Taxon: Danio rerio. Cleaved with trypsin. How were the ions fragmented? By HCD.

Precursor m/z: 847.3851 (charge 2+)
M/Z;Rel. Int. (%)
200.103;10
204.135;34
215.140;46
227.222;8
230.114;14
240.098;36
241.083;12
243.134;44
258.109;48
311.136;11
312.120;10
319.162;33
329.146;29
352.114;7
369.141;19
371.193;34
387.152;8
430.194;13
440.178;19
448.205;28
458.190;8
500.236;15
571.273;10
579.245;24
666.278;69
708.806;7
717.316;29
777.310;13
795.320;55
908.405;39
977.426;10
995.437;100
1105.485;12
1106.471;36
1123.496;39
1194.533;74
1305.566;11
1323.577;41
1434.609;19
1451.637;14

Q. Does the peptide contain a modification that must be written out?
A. The answer is no.

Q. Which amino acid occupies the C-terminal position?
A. Lysine [K].

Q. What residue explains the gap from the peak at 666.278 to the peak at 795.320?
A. Difference 129.042, in line with glutamate (E) (residue mass 129.043).

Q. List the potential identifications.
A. IEQEAQSLESMEDGK 0.99

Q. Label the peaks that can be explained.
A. 200.103 [int AQ], 204.135 [y(2)], 215.140 [a(2)], 230.114 [int EQ-CO], 240.098 [int EQ-H2O], 243.134 [b(2)], 258.109 [int EQ], 311.136 [int QEA-H2O], 319.162 [y(3)], 329.146 [int QEA], 369.141 [int EQE-H2O], 371.193 [b(3)], 387.152 [int EQE], 430.194 [y(4)-H2O], 448.205 [y(4)], 458.190 [int EQEA], 500.236 [b(4)], 571.273 [b(5)], 579.245 [y(5)], 666.278 [y(6)], 717.316 [y(13)-H2O++], 777.310 [y(7)-H2O], 795.320 [y(7)], 908.405 [y(8)], 977.426 [y(9)-H2O], 995.437 [y(9)], 1105.485 [y(10)-H2O], 1106.471 [y(10)-NH3], 1123.496 [y(10)], 1194.533 [y(11)], 1305.566 [y(12)-H2O], 1323.577 [y(12)], 1434.609 [y(13)-NH3], 1451.637 [y(13)]

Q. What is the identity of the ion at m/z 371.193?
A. That peak, m/z 371.193, is b(3): the first 3 residues (IEQ), charge 1+.

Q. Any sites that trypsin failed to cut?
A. Missed sites: 0.

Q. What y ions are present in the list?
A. y2, y3, y4, y5, y6, y7, y8, y9, y10, y11, y12 and y13.